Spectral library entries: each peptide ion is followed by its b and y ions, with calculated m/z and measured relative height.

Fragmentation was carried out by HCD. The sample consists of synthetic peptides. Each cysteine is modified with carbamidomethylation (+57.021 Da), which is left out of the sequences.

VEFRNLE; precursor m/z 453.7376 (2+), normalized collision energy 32
148.060   9 <y_1>
229.118   18 <b_2>
261.145   2 <y_2>
531.289   11 <y_4>
532.288   5 <b_4>
646.331   14 <b_5>
678.357   100 <y_5>
759.415   5 <b_6>
807.400   64 <y_6>

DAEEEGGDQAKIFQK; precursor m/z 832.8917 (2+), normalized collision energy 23
422.240   100 <y_3>
675.338   50 <y_12++>
739.860   50 <y_13++>
775.378   100 <y_14++>
1091.584   100 <y_10>

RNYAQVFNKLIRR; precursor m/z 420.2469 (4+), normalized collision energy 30
175.119   22 <y_1>
253.130   5 <b_4++>
271.151   30 <b_2>
316.203   5 <y_7+++>
317.159   1 <b_5++>
343.245   5 <y_5++>
349.226   3 <y_8+++>
400.267   20 <y_6++>
434.215   73 <b_3>
444.304   2 <y_3>
473.801   100 <y_7++>
505.252   42 <b_4>
523.335   79 <y_8++>
557.388   2 <y_4>
587.364   46 <y_9++>
622.883   5 <y_10++>
633.310   26 <b_5>
732.379   3 <b_6>
752.431   1 <b_12++>

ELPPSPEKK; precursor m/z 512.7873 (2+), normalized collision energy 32
147.113   4 <y_1>
243.134   7 <b_2>
275.208   5 <y_2>
343.198   5 <y_6++>
391.724   100 <y_7++>
501.303   4 <y_4>
588.335   3 <y_5>
685.388   20 <y_6>
782.441   32 <y_7>

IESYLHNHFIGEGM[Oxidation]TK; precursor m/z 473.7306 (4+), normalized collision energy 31
147.113   8 <y_1>
243.134   19 <b_2>
248.160   11 <y_2>
330.166   3 <b_3>
332.163   2 <b_8+++>
376.186   2 <y_7++>
395.196   2 <y_3>
429.536   2 <y_11+++>
452.217   22 <y_4>
467.231   4 <y_12+++>
497.741   27 <b_8++>
518.250   5 <y_9++>
521.586   4 <y_13+++>
550.596   13 <y_14+++>
571.275   16 <b_9++>
575.271   21 <y_10++>
581.260   10 <y_5>
582.603   3 <b_15+++>
593.610   10 <y_15+++>
638.281   100 <y_6>
643.801   22 <y_11++>
700.343   15 <y_12++>
751.365   32 <y_7>
781.875   7 <y_13++>
825.391   3 <y_14++>
857.415   3 <b_7>
898.434   8 <y_8>
994.474   7 <b_8>
1035.493   3 <y_9>

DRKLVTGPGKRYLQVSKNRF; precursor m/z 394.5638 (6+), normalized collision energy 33
166.086   17 <y_1>
200.619   4 <b_3++>
257.161   29 <b_4++>
272.135   30 <b_2>
282.666   9 <y_4++>
306.695   24 <b_5++>
322.187   31 <y_2>
326.182   32 <y_5++>
357.219   7 <b_6++>
375.716   18 <y_6++>
385.730   46 <b_7++>
400.230   75 <b_3>
403.579   5 <b_11+++>
434.256   8 <b_8++>
436.230   100 <y_3>
437.582   4 <y_10+++>
439.746   3 <y_7++>
462.767   2 <b_9++>
480.281   10 <y_11+++>
495.628   7 <b_13+++>
496.288   18 <y_8++>
499.288   53 <y_12+++>
513.314   28 <b_4>
531.639   50 <y_13+++>
538.314   6 <b_14+++>
550.646   48 <y_14+++>
564.325   41 <y_4>
571.337   4 <b_15+++>
584.329   32 <y_15+++>
612.383   8 <b_5>
651.357   79 <y_5>
655.870   6 <y_10++>
719.917   3 <y_11++>
748.428   19 <y_12++>
750.426   26 <y_6>
770.452   4 <b_7>
796.955   8 <y_13++>
806.968   2 <b_14++>
825.465   3 <y_14++>
878.484   5 <y_7>

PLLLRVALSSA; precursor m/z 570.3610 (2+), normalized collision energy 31
177.087   63 <y_2>
211.144   78 <b_2>
264.119   31 <y_3>
297.210   3 <b_5++>
324.228   24 <b_3>
346.745   5 <b_6++>
377.203   8 <y_4>
382.263   34 <b_7++>
437.312   3 <b_4>
438.805   31 <b_8++>
448.240   3 <y_5>
482.321   26 <b_9++>
525.837   7 <b_10++>
593.413   12 <b_5>
692.482   10 <b_6>
703.410   17 <y_7>
763.519   38 <b_7>
816.494   37 <y_8>
876.603   63 <b_8>
929.578   100 <y_9>
963.635   37 <b_9>
1042.662   33 <y_10>
1050.667   4 <b_10>

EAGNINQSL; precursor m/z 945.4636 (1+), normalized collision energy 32
132.102   8 <y_1>
201.087   12 <b_2>
219.134   5 <y_2>
258.108   8 <b_3>
347.193   15 <y_3>
372.151   100 <b_4>
461.235   27 <y_4>
485.235   64 <b_5>
599.278   30 <b_6>
727.337   16 <b_7>
814.369   9 <b_8>

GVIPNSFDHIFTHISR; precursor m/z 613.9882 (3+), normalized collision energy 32
157.097   14 <b_2>
175.119   13 <y_1>
262.151   5 <y_2>
270.181   8 <b_3>
307.174   4 <y_5++>
375.235   5 <y_3>
437.251   6 <y_7++>
505.780   7 <y_8++>
512.294   10 <y_4>
563.294   5 <y_9++>
613.342   18 <y_5>
636.828   6 <y_10++>
680.344   18 <y_11++>
737.365   21 <y_12++>
760.410   36 <y_6>
785.892   100 <y_13++>
842.434   7 <y_14++>
873.494   15 <y_7>
1010.553   11 <y_8>
1125.580   6 <y_9>
1272.648   3 <y_10>
1359.680   3 <y_11>

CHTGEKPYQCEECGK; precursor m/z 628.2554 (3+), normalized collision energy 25
298.097   23 <b_2>
585.731   8 <y_9++>
622.250   100 <y_5>
742.811   12 <y_12++>
782.281   4 <y_6>
793.335   50 <y_13++>
1170.455   4 <y_9>

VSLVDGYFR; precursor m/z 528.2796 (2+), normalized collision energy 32
175.119   15 <y_1>
187.108   21 <b_2>
300.192   8 <b_3>
322.187   3 <y_2>
485.251   2 <y_3>
542.272   60 <y_4>
657.299   100 <y_5>
756.367   80 <y_6>
869.452   45 <y_7>
956.484   55 <y_8>